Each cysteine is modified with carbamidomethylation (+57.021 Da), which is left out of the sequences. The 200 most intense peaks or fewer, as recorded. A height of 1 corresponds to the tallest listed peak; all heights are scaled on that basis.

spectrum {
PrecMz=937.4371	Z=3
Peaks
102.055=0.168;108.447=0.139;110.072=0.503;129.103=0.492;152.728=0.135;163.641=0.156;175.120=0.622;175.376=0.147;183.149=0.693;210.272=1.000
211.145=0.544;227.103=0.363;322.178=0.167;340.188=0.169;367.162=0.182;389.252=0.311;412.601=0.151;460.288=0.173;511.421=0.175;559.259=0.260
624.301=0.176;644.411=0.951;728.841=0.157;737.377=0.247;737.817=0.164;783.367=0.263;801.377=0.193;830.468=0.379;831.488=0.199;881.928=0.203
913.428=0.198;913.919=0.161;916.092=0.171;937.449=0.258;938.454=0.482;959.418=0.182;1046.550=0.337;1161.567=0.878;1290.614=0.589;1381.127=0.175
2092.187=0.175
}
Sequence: LPEGM[Oxidation]KEPSPPM[Oxidation]GHEDTDADAIATIR
Assignment confidence: 90%
Alternative assignments: none
Mods: oxidation on M5 and oxidation on M12 | Chemical formula: C117H188N32O44S2 | Taxon: Cupriavidus necator
Assigned peaks: [(175.120, "y(1)"), (389.252, "y(3)"), (460.288, "y(4)"), (644.411, "y(6)"), (830.468, "y(8)"), (1046.550, "y(10)"), (1161.567, "y(11)"), (1290.614, "y(12)"), (913.428, "y(17)++"), (211.145, "b(2)"), (340.188, "b(3)"), (801.377, "b(7)"), (322.178, "b(3)-H2O"), (783.367, "b(7)-H2O"), (183.149, "a(2)"), (227.103, "int(PE)"), (559.259, "int(PEGM[Oxidation]K)"), (102.055, "imm. E"), (110.072, "imm. H")]

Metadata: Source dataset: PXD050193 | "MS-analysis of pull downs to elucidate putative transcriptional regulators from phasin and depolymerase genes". Sample organism: Cupriavidus necator H16. Experimental condition: strain: Re2058/pCB113 (derived from H16); material: promoter pull-down eluate from crude protein extract; medium: mineral salts medium with canola oil and urea; treatment: promoter DNA pull-down. Protease used: trypsin. Mass spectrometer: Q Exactive HF. Where isotope peaks gave a fragment's charge, it was converted to its singly charged m/z.